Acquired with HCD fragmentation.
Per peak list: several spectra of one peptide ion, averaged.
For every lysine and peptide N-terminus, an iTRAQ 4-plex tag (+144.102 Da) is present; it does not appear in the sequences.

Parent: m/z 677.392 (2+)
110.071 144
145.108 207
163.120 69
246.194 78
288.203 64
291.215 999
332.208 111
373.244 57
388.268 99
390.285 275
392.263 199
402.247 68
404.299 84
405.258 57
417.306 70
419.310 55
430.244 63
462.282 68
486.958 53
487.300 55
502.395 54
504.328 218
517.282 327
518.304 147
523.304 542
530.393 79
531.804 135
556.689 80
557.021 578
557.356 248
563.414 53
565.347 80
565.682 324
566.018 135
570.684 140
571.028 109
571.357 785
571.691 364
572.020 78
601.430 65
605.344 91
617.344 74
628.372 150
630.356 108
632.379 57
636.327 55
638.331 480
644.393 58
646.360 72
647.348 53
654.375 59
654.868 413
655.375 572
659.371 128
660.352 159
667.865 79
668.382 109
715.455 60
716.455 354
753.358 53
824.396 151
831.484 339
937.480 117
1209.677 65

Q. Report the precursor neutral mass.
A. Evaluating 2 × (m/z − 1.00728) gives 1352.769 Da.

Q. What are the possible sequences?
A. KLADDMTK (near certain, 99%)

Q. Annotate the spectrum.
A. [(145.11, "intact tag"), (291.22, "y1"), (392.26, "y2"), (417.31, "b1"), (502.40, "a2"), (523.30, "y3"), (530.39, "b2"), (601.43, "b3"), (638.33, "y4"), (668.38, "p-H2O²⁺"), (716.46, "b4"), (753.36, "y5"), (824.40, "y6"), (831.48, "b5"), (937.48, "y7")]

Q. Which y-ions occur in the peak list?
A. y1, y2, y3, y4, y5, y6 and y7.

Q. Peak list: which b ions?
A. b1, b2, b3, b4 and b5.